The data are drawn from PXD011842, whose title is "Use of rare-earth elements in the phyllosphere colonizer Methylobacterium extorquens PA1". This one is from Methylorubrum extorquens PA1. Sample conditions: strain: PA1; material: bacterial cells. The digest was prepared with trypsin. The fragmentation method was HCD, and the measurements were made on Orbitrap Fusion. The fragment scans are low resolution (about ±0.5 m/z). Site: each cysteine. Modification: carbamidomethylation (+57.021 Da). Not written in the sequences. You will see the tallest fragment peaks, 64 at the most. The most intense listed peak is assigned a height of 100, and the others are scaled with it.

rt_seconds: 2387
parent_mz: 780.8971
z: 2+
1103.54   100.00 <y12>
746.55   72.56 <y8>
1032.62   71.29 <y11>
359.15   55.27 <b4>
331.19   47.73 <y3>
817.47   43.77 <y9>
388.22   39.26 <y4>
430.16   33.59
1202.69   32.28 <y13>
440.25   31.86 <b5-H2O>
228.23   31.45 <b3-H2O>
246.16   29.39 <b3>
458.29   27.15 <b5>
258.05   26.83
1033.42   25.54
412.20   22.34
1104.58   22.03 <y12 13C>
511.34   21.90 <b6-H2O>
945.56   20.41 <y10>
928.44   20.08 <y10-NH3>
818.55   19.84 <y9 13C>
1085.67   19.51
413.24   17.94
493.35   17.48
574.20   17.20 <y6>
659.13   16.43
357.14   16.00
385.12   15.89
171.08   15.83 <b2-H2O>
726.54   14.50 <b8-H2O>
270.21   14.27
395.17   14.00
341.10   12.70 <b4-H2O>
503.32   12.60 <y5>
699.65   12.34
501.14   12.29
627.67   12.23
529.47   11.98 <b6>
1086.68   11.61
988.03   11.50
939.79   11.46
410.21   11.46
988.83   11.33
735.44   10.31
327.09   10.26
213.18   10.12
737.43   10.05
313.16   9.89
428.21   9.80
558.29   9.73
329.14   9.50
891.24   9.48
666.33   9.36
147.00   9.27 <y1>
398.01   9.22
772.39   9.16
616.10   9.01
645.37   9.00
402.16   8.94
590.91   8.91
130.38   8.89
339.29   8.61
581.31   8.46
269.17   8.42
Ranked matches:
#1 TSGLVASQAGDADGAIK (firm)
Formula: C64H109N19O26
Bonds covered: 12 of 16
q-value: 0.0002
Order not shown by the fragments: T1-G3, G10-D11, A15-I16